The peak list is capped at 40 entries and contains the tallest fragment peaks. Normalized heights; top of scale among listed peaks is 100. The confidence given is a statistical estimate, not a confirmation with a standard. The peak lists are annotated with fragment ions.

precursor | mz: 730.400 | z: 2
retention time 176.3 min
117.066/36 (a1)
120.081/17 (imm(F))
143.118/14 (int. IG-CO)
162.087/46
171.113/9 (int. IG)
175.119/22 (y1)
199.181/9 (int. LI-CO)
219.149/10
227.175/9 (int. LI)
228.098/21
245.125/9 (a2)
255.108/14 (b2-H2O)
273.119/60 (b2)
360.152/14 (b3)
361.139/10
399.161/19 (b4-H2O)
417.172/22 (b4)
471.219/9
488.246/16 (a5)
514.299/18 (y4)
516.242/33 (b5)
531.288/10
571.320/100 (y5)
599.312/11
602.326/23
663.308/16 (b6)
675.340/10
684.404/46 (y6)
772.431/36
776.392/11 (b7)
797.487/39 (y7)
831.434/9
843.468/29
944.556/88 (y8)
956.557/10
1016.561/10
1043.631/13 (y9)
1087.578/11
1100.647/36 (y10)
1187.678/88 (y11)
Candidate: (cam)-SQSGVFLIGPLER
P(correct): 70%
Neutral mass: 1458.785 Da

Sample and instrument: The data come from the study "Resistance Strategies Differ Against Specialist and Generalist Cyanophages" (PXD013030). Experimental condition: organism: Synechococcus; treatment: cyanophage infection. The protease here was trypsin. Mass spectrometer: Q Exactive. Fragmentation method: HCD.